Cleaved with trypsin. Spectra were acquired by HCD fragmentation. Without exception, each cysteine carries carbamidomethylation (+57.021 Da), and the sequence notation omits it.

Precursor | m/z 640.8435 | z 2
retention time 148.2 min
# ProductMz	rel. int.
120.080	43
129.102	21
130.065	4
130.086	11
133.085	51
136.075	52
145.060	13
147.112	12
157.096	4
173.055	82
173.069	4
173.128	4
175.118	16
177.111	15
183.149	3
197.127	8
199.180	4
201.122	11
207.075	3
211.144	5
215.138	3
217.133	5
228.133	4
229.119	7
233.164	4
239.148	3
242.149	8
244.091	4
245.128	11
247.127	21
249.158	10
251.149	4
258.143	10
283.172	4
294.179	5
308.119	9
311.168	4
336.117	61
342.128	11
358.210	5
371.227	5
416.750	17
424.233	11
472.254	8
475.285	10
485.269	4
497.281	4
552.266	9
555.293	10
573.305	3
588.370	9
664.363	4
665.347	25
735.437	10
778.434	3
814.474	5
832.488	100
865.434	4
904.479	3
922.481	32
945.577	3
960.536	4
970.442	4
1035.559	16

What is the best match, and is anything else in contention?
1. [Carbamyl]-EYLPFLNTLK (99%)

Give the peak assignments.
120.080: imm F, 129.102: y1-H2O, 130.086: y1-NH3, 136.075: imm Y, 145.060: a1, 147.112: y1, 173.055: b1, 183.149: internal LP-CO, 197.127: internal TL-H2O, 211.144: internal LP, 215.138: internal TL, 217.133: internal PF-CO, 228.133: internal LN, 245.128: internal PF, 308.119: a2, 336.117: b2, 358.210: internal LPF, 416.750: y7^2+, 472.254: internal PFLN, 475.285: y4, 573.305: internal PFLNT, 588.370: y5, 735.437: y6, 814.474: y7-H2O, 832.488: y7, 945.577: y8